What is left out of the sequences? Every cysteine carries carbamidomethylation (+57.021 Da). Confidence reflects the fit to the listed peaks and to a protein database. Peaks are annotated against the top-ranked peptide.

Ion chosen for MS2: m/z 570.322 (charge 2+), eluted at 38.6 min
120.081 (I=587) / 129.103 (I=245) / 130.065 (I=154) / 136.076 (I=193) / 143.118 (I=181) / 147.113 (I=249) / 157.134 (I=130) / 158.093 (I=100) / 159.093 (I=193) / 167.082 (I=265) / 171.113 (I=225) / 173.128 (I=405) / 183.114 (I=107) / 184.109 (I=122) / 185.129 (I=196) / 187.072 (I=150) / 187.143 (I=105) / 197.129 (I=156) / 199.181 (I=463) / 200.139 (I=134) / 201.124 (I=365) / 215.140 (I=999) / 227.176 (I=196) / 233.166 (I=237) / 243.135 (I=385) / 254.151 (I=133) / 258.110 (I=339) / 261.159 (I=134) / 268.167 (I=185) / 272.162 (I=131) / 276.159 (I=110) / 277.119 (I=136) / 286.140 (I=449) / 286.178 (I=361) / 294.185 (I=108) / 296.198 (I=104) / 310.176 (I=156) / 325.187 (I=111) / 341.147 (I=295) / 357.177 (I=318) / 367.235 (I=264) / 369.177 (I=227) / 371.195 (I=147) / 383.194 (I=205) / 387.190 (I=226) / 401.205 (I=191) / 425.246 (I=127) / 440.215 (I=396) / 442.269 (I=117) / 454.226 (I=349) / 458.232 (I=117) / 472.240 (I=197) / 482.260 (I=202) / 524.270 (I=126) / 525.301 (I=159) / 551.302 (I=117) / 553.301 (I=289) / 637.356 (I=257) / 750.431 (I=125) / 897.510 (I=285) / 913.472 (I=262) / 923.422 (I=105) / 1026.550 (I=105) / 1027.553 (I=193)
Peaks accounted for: 147.113: y1 +K | 276.159: y2 +E | 524.270: y4 +TF | 637.356: y5 +L | 750.431: y6 +I | 897.510: y7 +F | 1026.550: y8 +E | 243.135: b2 +IE | 129.103: y1-H2O | 310.176: y5-H2O++ | 215.140: a2 | 120.081: immonium F
Candidate peptides:
1. IEFILTFEK	very high
PTMs: none
Elemental formula: C56H86N10O15
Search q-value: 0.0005
Order not shown by the fragments: T6-F7

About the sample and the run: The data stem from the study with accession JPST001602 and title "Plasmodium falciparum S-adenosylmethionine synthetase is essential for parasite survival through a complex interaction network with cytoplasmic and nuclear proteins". The protease used was trypsin. Fragmentation type: HCD.